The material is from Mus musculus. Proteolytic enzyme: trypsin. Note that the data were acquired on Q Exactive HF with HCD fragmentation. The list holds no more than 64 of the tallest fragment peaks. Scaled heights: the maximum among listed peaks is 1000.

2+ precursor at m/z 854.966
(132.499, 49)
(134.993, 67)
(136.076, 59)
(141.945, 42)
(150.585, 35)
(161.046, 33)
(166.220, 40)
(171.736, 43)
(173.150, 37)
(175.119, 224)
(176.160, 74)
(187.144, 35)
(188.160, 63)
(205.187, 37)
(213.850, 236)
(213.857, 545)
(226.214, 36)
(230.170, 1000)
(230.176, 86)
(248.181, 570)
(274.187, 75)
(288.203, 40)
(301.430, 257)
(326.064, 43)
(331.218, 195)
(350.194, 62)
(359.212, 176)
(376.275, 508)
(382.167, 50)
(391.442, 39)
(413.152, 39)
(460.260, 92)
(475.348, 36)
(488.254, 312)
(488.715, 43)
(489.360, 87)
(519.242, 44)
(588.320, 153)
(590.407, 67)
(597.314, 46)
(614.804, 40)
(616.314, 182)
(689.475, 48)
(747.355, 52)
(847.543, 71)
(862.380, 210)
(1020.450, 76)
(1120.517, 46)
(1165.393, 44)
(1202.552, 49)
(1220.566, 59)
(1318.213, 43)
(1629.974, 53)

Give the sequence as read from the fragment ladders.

Since the precursor at m/z 854.966 has charge 2+, its neutral mass is 1707.917 Da.

The y ions, taken from the C-terminus, build up from water plus a proton (19.018):
y1 376.275: +357.257 = K(+229.16)
y2 489.360: +113.085 = L/I
y3 590.407: +101.047 = T
y4 689.475: +99.068 = V
y6 847.543: +158.068 = maybe A + S, or G + T; order not shown
Step from the final y ion to the whole peptide (MH+): 861.38 = an open gap

Beginning at a proton (1.007), read the b ions from the N-terminus:
b1 359.212: +358.205 = E with the terminal +229.16
b2 488.254: +129.042 = E
b3 616.314: +128.060 = Q
b4 747.355: +131.041 = M
b5 862.380: +115.025 = D
b7 1020.450: +158.070 = maybe A + S, or G + T; order not shown
b9 1220.566: +200.116 = maybe L/I + S, or T + V; order not shown
Beyond the last b ion, up to the whole peptide (MH+, less water): 470.35 = maybe K(+229.16) + L/I; order not shown

Sequence with mass gaps: (+229.16)-EEQMD[158.070 Da]VTLK(+229.16). L = Leu or Ile.

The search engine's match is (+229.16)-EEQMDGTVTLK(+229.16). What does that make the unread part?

- GT: calculated 158.069, observed 158.070
Its calculated mass is 1707.912 Da, and the precursor gives 1707.917.

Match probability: 0.99
Fragment matches: 230.170 intact tag | 331.218 a1 | 359.212 b1 | 376.275 y1 | 460.260 a2 | 488.254 b2 | 489.360 y2 | 588.320 a3 | 590.407 y3 | 616.314 b3 | 689.475 y4 | 747.355 b4 | 847.543 y6 | 862.380 b5 | 1020.450 b7 | 1202.552 b9-H2O | 1220.566 b9